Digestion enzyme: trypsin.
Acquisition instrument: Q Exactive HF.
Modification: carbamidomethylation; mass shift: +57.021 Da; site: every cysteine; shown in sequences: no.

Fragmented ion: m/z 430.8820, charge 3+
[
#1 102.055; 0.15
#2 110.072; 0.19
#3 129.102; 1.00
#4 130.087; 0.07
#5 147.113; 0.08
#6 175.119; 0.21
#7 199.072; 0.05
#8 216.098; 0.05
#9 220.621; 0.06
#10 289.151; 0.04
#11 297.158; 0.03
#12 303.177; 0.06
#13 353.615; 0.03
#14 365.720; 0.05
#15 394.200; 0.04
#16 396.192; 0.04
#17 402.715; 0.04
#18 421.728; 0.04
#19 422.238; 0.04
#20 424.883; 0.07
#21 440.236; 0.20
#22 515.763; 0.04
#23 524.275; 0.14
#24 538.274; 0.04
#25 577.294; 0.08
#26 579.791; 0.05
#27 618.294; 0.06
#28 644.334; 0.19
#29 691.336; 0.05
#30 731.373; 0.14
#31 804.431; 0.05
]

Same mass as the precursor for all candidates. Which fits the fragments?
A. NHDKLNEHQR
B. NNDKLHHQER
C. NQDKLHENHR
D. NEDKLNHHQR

D, namely NEDKLNHHQR. b and y ion matches: 4 for A, 1 for B, 1 for C and 9 for D.

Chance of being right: 99%
Annotated peaks: 102.055 [imm. E] | 110.072 [imm. H] | 175.119 [y1] | 216.098 [a2] | 220.621 [y3 2+] | 289.151 [y4 2+] | 303.177 [y2] | 394.200 [y6-NH3 2+] | 402.715 [y6 2+] | 440.236 [y3] | 515.763 [y8-NH3 2+] | 524.275 [y8 2+] | 577.294 [y4] | 579.791 [y9-H2O 2+] | 691.336 [y5]